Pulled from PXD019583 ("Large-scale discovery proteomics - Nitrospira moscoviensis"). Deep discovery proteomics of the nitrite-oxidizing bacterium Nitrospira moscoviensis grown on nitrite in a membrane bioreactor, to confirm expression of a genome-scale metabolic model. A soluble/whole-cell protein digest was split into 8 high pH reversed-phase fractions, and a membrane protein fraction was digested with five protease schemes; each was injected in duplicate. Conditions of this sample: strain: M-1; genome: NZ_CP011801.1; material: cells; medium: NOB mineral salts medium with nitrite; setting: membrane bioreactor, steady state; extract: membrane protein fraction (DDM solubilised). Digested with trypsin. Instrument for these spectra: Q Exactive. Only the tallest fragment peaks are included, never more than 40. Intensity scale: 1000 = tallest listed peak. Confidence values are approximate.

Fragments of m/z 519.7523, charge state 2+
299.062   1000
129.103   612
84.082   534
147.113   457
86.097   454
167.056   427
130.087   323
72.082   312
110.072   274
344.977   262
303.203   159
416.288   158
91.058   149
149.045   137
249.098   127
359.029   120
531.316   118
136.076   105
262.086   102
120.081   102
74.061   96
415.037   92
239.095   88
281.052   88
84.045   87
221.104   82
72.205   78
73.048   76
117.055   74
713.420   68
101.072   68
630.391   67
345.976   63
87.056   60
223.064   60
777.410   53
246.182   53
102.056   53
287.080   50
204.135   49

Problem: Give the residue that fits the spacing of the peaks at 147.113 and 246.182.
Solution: Between the peaks lies a gap of 99.069, matching valine (V), for which the residue mass is 99.068.

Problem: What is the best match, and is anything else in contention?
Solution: GGM[Oxidation]M[Oxidation]VDIGVK (prob. 99%)

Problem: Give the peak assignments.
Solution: 72.082 is imm V | 84.082 is imm K-NH3 | 86.097 is imm L/I | 87.056 is a2 | 129.103 is y1-H2O | 130.087 is y1-NH3 | 147.113 is y1 | 246.182 is y2 | 262.086 is b3 | 303.203 is y3 | 416.288 is y4 | 531.316 is y5 | 713.420 is y7-CH4SO

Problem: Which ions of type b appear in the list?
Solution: b3.